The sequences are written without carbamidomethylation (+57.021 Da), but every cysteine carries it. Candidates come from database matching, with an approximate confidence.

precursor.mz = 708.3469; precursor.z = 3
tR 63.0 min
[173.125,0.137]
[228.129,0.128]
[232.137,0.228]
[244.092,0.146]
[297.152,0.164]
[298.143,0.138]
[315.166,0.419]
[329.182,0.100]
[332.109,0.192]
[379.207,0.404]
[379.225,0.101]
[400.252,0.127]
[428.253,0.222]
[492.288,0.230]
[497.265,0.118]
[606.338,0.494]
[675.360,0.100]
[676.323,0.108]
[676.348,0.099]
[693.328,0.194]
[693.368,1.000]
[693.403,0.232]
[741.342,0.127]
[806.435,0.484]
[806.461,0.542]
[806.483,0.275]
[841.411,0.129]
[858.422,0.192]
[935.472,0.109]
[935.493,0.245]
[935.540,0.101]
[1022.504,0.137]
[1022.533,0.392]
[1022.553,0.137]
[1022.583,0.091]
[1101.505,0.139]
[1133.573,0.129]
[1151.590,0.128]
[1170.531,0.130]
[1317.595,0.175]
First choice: VTNLSEDVNESELSNLFGR
Estimated probability: 0.99
Modifications: none | Mass error: +0.5 ppm | Explained intensity: 75% | Backbone bonds with an ion: 12 of 18 | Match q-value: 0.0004 | Measured neutral mass: 2122.019 Da
Identified fragments:
mz,ion
173.125,a2
232.137,y2
244.092,internal NE
297.152,b3-H2O
298.143,b3-NH3
315.166,b3
329.182,internal TNL
332.109,internal SED
379.207,y3
428.253,b4
492.288,y4
497.265,b5-H2O
606.338,y5
675.360,y6-H2O
676.348,y6-NH3
693.368,y6
741.342,b7-H2O
806.461,y7
841.411,b8-NH3
858.422,b8
935.493,y8
1022.533,y9
1101.505,b10
1133.573,y10-H2O
1151.590,y10
1170.531,b11-H2O
1317.595,b12

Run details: Peptides were produced with trypsin as the protease.